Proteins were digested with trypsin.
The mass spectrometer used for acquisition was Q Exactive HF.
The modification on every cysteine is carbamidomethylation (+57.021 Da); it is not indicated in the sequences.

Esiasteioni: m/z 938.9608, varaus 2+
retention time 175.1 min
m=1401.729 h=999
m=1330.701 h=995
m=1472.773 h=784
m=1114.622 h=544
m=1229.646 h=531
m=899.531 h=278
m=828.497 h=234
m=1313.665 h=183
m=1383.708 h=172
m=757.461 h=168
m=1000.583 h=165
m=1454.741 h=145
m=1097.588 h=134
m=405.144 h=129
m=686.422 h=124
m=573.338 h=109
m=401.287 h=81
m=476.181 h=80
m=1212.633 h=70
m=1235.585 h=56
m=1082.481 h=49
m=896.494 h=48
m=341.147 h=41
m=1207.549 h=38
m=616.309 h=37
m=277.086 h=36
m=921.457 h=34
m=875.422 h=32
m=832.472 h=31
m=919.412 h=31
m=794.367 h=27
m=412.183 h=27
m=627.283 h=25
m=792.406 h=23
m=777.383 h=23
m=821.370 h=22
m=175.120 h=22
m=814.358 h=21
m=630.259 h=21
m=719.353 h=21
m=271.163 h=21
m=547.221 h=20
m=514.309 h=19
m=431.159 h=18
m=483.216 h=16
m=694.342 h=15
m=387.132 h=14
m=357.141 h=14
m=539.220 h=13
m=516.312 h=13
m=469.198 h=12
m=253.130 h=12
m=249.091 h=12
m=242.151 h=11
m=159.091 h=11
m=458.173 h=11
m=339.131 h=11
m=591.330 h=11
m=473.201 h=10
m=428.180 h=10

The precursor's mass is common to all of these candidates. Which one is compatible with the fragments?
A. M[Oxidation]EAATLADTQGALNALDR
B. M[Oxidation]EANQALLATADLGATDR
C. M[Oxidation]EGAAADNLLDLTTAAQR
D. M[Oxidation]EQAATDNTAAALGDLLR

D, M[Oxidation]EQAATDNTAAALGDLLR. b and y ions with a match: 2 for A, 2 for B, 8 for C and 18 for D.

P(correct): 0.99
Labelled peaks:
y1: 175.12
internal-ALG: 242.15
a2: 249.09
b2: 277.09
b3-CH4SO: 341.15
b3-H2O: 387.13
y3: 401.29
b3: 405.14
b4-CH4SO: 412.18
b4-H2O: 458.17
b4: 476.18
y4: 516.31
b5: 547.22
y5: 573.34
b6-H2O: 630.26
y6: 686.42
y7: 757.46
y16-NH3++: 792.41
y8: 828.50
y9: 899.53
y10: 1000.58
y11-NH3: 1097.59
y11: 1114.62
y12-NH3: 1212.63
y12: 1229.65
y13-NH3: 1313.67
y13: 1330.70
y14-H2O: 1383.71
y14: 1401.73
y15: 1472.77